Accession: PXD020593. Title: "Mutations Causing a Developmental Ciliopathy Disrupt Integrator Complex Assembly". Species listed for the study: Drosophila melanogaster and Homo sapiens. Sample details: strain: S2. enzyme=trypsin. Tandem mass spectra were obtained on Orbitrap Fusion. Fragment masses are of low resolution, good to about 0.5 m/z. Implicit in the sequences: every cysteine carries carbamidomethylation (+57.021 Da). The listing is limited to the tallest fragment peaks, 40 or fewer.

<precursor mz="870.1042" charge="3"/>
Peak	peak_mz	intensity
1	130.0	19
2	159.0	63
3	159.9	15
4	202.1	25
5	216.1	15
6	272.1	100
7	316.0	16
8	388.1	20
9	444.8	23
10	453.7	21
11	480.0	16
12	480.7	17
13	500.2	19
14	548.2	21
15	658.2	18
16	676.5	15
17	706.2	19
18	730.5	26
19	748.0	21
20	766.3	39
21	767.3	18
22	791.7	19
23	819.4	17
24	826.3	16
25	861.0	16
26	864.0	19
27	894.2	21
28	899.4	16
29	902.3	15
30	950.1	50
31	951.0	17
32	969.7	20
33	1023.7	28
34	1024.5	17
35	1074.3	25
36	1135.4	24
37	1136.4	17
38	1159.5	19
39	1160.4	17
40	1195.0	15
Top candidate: HNNGGLLVTAATPGVAPNSAPGDANHR (prob. 0.90)
Modifications: none | Explained intensity: 23% | Bonds covered: 7 of 26 | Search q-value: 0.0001 | Neutral mass: 2607.291 Da
Peaks accounted for:
453.7 → b9^2
480.0 → b5
706.2 → b7
730.5 → y15^2
766.3 → y7
767.3 → y7 isotope
864.0 → parent-H2O^3
902.3 → y19^2
1135.4 → y11
1136.4 → y11 isotope